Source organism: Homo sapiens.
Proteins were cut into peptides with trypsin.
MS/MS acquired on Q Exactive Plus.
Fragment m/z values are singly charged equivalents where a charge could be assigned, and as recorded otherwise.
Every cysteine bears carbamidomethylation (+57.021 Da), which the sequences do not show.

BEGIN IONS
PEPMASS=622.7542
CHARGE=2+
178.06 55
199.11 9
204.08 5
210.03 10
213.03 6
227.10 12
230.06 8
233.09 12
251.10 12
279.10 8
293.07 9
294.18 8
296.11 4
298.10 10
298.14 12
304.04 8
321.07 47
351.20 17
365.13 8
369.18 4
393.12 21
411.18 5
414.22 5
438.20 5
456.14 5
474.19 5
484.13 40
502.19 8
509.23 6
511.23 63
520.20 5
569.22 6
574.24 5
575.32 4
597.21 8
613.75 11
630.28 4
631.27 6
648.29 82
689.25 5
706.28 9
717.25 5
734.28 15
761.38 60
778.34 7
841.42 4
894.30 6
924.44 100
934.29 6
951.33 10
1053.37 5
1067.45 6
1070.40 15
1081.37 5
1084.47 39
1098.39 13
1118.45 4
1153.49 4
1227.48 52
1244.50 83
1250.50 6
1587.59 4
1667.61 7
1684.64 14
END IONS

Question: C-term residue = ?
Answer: Lysine (K).

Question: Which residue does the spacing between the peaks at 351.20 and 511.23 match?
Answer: Gap 160.03: cysteine (C) with carbamidomethylation, residue mass 160.03.

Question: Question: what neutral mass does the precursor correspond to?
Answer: 1243.494 Da, calculated as (m/z − 1.00728) × 2.

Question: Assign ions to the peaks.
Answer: 294.18 [y2]; 351.20 [y3]; 511.23 [y4]; 648.29 [y5]; 761.38 [y6]; 924.44 [y7]; 1084.47 [y8]; 321.07 [b2]; 484.13 [b3]; 597.21 [b4]; 734.28 [b5]; 894.30 [b6]; 951.33 [b7]; 1098.39 [b8]; 631.27 [y5-NH3]; 1067.45 [y8-NH3]; 293.07 [a2]; 456.14 [a3]; 569.22 [a4]; 706.28 [a5]; 1070.40 [a8]; 613.75 [prec-H2O 2+]; 1244.50 [prec]; 298.10 [int(HC)]; 365.13 [int(CGF)]; 411.18 [int(LHC)]; 414.22 [int(YLH)]; 502.19 [int(HCGF)]; 574.24 [int(CYLH)]

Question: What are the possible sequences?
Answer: CCYLHCGFK
Match probability: 99%
Could also be: none in contention